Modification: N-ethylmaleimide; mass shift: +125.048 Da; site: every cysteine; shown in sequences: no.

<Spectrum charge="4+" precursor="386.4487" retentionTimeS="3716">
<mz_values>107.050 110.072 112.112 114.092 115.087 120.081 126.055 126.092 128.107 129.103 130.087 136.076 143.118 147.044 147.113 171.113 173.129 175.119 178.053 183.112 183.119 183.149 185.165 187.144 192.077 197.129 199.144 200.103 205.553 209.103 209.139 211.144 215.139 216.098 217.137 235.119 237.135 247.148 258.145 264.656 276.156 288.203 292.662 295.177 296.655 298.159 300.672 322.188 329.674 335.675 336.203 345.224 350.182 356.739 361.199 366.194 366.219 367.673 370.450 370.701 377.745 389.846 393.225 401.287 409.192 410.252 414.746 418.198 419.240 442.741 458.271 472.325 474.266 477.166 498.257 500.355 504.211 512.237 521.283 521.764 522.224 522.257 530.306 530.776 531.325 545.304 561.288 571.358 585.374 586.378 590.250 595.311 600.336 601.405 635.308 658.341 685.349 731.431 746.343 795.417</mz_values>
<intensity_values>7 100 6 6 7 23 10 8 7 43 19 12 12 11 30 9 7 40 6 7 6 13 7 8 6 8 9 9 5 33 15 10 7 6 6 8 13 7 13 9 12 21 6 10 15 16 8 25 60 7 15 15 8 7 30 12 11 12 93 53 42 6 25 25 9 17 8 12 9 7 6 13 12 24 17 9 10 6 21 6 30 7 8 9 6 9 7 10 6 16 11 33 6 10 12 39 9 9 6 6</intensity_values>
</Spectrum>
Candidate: HVVM[+15.9949]HNTLPHWR 99%
Molecular formula: C69H103N23O16S | Calculated monoisotopic mass: 1541.7674 Da | Precursor mass error: -1.1 ppm | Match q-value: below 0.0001 | Organism: Drosophila melanogaster | Observed mass: 1541.766 Da | Order not fixed by the main ion series: H1-V2, H5-N6
Peak labels:
- Imm-H, 110.072
- prec-CH4SO(4+), 370.450
- prec-CH4SO(4+) 13C, 370.701
- y1, 175.119
- y4, 595.311
- y2, 361.199
- y3, 498.257
- y4(2+), 298.159
- a2, 209.139
- b3, 336.203
- b2, 237.135
- b6(2+), 367.673
- b7(2+), 418.198
- b4-CH4SO, 419.240
- b7-H2O(2+), 409.192
- y8(2+), 530.776
- y8-NH3(2+), 522.257

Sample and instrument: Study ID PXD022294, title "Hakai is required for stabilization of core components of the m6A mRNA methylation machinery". Source organism: Drosophila melanogaster. Conditions of this sample: strain: S2R+; material: cells; genotype: control knockdown (lacZ dsRNA). Enzyme used for proteolysis: trypsin. Data were collected with HCD fragmentation on Q Exactive Plus.